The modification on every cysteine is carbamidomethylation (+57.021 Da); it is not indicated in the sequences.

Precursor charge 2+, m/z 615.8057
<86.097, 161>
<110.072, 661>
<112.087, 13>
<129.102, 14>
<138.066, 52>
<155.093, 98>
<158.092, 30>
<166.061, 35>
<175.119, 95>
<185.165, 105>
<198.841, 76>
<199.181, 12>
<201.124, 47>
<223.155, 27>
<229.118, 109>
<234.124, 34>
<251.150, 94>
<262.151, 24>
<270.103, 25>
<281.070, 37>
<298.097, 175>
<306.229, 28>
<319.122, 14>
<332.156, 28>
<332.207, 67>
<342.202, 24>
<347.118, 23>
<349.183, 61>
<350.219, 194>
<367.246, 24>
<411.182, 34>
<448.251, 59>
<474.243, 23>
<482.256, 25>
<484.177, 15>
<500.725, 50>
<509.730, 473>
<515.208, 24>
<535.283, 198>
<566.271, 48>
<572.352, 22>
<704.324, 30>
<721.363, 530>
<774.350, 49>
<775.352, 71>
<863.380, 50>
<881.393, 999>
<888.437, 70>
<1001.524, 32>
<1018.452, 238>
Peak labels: y1 +R 175.12, y2 +S 262.15, y3 +S 349.18, y4 +V 448.25, y5 +S 535.28, y6 +W 721.36, y7 +C 881.39, y8 +H 1018.45, y8^2+ 509.73, y9^2+ +L 566.27, b3 +VLH 350.22, y1-NH3 158.09, y3-NH3 332.16, y7-H2O 863.38, y8-H2O^2+ 500.73, b3-H2O 332.21, a2 185.17, internal LH-CO 223.16, internal LH 251.15, internal HC-CO 270.10, internal HC 298.10, internal CW-CO 319.12, internal CW 347.12, internal LHC 411.18, internal HCW 484.18, immonium L/I 86.10, immonium H 110.07, immonium R-NH3 112.09
Top candidate: VLHCWSVSSR
Est. probability: 99%
Competing matches: nothing close
Elemental formula: C53H83N17O15S
Error: -0.6 ppm
Explained intensity: 83%
Bond coverage: 9 of 9
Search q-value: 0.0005
Protein: Resistin (Retn, F7EKN8)
Position in protein: 52-61
Protein's organism: Rattus norvegicus
Cleavage: one end was not made by the enzyme
Stretches of unproven order: none

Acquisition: The origin of the sample is Rattus norvegicus. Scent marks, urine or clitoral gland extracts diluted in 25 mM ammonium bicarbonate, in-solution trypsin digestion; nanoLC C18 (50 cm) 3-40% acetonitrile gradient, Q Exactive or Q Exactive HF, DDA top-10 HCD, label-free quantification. Conditions of this sample: method: nanoLC-MS/MS, data-dependent acquisition, label-free. Cleavage enzyme: trypsin.